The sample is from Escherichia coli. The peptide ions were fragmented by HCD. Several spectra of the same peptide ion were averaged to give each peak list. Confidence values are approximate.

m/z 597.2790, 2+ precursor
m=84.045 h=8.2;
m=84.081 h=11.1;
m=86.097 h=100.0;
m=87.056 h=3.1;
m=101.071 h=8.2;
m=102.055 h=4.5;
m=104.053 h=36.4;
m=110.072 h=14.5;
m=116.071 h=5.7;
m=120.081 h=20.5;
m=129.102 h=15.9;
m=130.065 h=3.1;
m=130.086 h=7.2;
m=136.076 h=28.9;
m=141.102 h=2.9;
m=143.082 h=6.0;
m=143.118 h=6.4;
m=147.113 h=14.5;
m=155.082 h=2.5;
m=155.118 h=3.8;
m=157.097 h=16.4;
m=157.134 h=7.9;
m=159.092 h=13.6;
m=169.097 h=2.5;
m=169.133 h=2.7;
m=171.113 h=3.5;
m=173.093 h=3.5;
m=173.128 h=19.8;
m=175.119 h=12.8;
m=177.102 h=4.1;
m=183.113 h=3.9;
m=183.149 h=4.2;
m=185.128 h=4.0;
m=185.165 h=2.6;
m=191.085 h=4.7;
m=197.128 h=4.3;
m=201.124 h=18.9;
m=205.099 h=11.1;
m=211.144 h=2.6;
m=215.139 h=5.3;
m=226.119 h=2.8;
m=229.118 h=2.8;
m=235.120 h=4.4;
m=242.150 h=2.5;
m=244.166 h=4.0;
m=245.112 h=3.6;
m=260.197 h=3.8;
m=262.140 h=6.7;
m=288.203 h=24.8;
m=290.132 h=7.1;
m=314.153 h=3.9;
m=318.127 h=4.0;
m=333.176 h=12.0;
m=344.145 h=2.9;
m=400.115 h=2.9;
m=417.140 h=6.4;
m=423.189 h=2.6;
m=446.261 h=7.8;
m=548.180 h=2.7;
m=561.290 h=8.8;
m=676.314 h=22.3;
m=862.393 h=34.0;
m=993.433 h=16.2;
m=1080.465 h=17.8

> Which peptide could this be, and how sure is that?
#1 LSMWDDIADK, secure, 99%

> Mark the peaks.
{"147.11": "y1+", "262.14": "y2+", "333.18": "y3+", "446.26": "y4+", "561.29": "y5+", "676.31": "y6+", "862.39": "y7+", "993.43": "y8+", "1080.47": "y9+", "201.12": "b2+", "129.10": "y1-H2O+", "130.09": "y1-NH3+", "245.11": "y2-NH3+", "423.19": "y7-NH3++", "183.11": "b2-H2O+", "314.15": "b3-H2O+", "173.13": "a2+", "157.13": "internal-IA-CO", "185.13": "internal-IA", "229.12": "internal-DI", "290.13": "internal-MW-CO", "318.13": "internal-MW", "344.15": "internal-DDI", "417.14": "internal-WDD", "548.18": "internal-MWDD", "84.08": "imm K-NH3", "86.10": "imm L/I", "104.05": "imm M", "159.09": "imm W"}

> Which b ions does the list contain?
b2.

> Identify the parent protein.
DNA primase (dnaG, P0ABS5), residues 519 to 528.